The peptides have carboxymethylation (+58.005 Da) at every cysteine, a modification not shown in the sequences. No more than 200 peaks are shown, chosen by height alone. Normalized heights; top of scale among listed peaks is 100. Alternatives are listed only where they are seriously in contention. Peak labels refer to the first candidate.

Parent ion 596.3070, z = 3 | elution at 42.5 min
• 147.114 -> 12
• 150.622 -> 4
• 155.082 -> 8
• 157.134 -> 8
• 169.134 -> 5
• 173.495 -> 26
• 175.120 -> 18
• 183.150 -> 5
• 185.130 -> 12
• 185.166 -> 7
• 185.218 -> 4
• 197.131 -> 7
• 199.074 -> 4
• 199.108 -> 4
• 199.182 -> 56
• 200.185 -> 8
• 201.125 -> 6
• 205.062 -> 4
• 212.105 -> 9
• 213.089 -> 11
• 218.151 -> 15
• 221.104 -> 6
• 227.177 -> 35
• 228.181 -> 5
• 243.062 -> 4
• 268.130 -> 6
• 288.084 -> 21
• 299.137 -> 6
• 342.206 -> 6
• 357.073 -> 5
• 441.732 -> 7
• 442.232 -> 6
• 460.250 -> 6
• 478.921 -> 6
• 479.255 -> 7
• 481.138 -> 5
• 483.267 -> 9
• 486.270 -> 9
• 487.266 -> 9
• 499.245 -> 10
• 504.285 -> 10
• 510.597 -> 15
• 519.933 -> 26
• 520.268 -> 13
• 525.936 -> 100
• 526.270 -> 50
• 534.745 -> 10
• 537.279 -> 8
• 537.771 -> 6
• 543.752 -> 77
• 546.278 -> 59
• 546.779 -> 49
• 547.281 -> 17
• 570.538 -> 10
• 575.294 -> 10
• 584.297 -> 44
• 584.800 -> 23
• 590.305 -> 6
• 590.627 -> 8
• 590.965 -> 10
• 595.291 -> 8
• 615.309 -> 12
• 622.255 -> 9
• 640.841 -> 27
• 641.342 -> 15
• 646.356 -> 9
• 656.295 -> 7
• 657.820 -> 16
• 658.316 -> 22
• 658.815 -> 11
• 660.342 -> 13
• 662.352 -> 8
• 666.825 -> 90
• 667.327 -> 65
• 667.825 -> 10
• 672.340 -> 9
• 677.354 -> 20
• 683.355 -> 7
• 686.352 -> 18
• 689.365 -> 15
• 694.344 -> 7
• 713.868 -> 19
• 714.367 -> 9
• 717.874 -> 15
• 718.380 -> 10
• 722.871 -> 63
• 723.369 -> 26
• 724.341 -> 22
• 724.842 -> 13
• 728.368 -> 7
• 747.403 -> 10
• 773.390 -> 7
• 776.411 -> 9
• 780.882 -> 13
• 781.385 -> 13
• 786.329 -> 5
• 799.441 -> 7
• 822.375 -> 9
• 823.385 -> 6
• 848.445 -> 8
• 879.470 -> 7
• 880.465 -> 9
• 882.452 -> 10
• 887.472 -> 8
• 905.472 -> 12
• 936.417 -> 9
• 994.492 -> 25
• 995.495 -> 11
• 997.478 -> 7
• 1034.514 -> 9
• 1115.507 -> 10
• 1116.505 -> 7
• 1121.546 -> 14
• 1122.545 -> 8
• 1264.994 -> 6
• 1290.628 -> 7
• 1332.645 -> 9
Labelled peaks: 147.114: y1 +K, 218.151: y2 +A, 677.354: y6, 776.411: y7 +V, 905.472: y8 +E, 1034.514: y9 +E, 1121.546: y10 +S, 1332.645: y12 +PN, 666.825: y12^2, 724.341: y13^2 +D, 780.882: y14^2 +L, 227.177: b2 +IL, 882.452: b8, 201.125: y2-NH3, 887.472: y8-H2O, 657.820: y12-H2O^2, 658.316: y12-NH3^2, 994.492: b9-NH3, 199.182: a2, 590.305: precursor-H2O^3, 590.627: precursor-NH3^3, 299.137: internal PNS, 342.206: internal LLD, 656.295: internal PNSEEV, 200.185: a2+i, 228.181: b2+i, 590.965: precursor-NH3^3+i, 658.815: y12-NH3^2+i, 667.327: y12^2+i, 667.825: y12^2+2i, 724.842: y13^2+i, 781.385: y14^2+i, 995.495: b9-NH3+i, 1122.545: y10+i
Rank 1: ILLDPNSEEVSEKDAK
Estimated confidence: 99%
Modified residues: none
Elemental formula: C76H127N19O30
Monoisotopic mass: 1785.8996 Da
Explained intensity: 33%
Bond coverage: 10 of 15
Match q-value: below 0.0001
Protein: SWI/SNF-related matrix-associated actin-dependent regulator of chromatin subfamily A member 2 (Smarca2, Q6DIC0)
Species: Mus musculus
Observed mass: 1785.899 Da

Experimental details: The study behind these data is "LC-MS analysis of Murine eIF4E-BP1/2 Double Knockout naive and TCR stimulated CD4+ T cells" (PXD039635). The sample is from Mus musculus. Sorted naive CD4+ T cells lysed in RIPA, run into a stacking gel band, reduced, alkylated, trypsin digested; nanoLC (C18, 3 h gradient) on Orbitrap Fusion, HCD. Recorded for this sample: material: CD4+ T cells. Enzyme used for proteolysis: trypsin. Run on Orbitrap Fusion.